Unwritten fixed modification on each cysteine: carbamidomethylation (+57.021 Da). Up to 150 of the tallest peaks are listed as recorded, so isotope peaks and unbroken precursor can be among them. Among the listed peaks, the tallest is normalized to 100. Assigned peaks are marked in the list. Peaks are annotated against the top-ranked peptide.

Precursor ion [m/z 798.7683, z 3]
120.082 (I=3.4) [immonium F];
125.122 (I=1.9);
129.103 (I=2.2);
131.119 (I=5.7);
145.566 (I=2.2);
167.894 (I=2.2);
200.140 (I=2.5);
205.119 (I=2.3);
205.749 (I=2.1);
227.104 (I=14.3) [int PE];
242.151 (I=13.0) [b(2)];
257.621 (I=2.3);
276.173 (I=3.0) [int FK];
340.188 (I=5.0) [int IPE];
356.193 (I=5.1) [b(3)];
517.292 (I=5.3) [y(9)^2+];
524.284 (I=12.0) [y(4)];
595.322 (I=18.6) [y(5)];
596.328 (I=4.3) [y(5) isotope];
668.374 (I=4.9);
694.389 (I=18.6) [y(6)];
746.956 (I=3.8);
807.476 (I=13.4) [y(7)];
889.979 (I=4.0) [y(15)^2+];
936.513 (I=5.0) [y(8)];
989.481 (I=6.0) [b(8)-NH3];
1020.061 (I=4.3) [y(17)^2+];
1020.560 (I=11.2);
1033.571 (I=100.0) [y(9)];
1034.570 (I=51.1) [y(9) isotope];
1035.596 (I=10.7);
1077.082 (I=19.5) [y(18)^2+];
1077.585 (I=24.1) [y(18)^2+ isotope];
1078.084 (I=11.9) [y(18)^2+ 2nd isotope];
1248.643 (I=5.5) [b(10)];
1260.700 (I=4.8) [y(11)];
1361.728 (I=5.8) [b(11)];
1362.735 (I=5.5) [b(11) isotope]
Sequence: IQNFLNEFKNIPEIVAVYSR (prob. 99%)
Mods: none; Molecular formula: C111H172N28O31; Matched intensity: 87%; Backbone bonds with an ion: 11 of 19; From protein: Uncharacterized protein CXorf38 (CXorf38, Q8TB03); Residues: 185-204; Organism: Homo sapiens; Precursor neutral mass: 2393.283 Da

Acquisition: Sample species: Homo sapiens. Protease for the digest: trypsin. Fragmentation by HCD.